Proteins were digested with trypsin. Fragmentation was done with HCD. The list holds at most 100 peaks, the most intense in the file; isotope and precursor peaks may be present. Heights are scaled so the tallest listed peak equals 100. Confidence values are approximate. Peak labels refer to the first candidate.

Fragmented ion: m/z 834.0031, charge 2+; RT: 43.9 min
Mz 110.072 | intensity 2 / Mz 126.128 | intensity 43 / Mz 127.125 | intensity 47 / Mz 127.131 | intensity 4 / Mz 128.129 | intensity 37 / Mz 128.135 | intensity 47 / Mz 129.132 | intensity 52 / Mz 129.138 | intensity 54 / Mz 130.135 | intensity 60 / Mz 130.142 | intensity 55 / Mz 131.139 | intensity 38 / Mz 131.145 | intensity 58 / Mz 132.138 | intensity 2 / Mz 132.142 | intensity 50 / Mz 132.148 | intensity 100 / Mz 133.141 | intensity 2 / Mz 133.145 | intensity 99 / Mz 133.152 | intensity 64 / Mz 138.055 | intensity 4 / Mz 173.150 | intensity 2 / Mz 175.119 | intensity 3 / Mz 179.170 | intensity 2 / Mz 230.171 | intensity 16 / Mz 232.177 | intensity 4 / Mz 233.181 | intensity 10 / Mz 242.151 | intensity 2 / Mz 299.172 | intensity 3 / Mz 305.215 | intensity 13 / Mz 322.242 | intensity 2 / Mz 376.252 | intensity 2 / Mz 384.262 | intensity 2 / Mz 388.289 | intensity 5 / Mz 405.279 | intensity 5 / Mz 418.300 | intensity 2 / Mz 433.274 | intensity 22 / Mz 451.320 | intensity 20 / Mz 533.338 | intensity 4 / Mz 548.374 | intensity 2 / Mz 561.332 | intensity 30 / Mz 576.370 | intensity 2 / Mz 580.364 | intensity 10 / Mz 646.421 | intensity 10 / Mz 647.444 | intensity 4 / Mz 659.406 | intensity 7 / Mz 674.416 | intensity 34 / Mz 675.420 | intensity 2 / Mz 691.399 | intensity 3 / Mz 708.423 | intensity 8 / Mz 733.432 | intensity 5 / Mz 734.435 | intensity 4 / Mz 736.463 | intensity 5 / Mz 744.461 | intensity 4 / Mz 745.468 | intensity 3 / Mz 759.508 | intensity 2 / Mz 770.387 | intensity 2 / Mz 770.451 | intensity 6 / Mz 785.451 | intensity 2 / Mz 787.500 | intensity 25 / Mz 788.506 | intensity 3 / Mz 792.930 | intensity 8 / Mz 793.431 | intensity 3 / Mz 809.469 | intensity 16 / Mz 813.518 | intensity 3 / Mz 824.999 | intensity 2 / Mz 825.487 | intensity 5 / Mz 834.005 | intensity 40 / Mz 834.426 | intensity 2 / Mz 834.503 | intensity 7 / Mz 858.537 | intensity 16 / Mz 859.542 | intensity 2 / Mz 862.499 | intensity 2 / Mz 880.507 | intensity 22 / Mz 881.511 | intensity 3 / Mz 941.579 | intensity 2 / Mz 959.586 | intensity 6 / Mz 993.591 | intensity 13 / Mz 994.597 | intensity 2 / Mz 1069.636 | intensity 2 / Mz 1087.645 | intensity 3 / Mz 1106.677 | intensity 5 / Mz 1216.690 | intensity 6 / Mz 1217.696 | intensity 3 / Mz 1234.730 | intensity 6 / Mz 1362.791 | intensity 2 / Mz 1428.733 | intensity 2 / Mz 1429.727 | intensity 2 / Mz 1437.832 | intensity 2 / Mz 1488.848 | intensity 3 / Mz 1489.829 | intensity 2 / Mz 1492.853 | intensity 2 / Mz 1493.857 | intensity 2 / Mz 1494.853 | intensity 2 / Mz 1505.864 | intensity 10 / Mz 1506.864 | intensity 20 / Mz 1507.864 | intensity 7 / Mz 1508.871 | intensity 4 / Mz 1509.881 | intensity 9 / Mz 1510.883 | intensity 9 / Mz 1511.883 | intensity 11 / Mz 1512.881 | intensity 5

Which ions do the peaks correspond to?
451.320 y1+ +K[TMTpro], 580.364 y2+ +E, 708.423 y3+ +Q, 809.469 y4+ +T, 880.507 y5+ +A, 993.591 y6+ +I, 1106.677 y7+ +I, 1234.730 y8+ +Q, 433.274 b1+ +[TMTpro]-Q, 561.332 b2+ +Q, 674.416 b3+ +I, 787.500 b4+ +I, 858.537 b5+ +A, 959.586 b6+ +T, 1087.645 b7+ +Q, 1216.690 b8+ +E, 691.399 y3-NH3+, 862.499 y5-H2O+, 941.579 b6-H2O+, 1069.636 b7-H2O+, 405.279 a1+, 533.338 a2+, 646.421 a3+, 759.508 a4+, 824.999 precursor-H2O++, 825.487 precursor-NH3++, 834.005 precursor++, 242.151 QI internal, 305.215 whole tag, 126.128 reporter, 127.125 reporter, 127.131 reporter, 128.129 reporter, 128.135 reporter, 129.132 reporter, 129.138 reporter, 130.135 reporter, 130.142 reporter, 131.139 reporter, 131.145 reporter, 132.138 reporter, 132.142 reporter, 132.148 reporter, 133.141 reporter, 133.145 reporter, 133.152 reporter, 675.420 b3+ isotope, 788.506 b4+ isotope, 834.503 precursor++ isotope, 859.542 b5+ isotope, 881.511 y5+ isotope, 994.597 y6+ isotope, 1217.696 b8+ isotope

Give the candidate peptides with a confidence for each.
[TMTpro]-QQIIATQEK[TMTpro] (confidence 0.99)

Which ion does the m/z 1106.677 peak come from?
Identity of m/z 1106.677: y7+ - the last 7 residues (IIATQEK), charge 1+.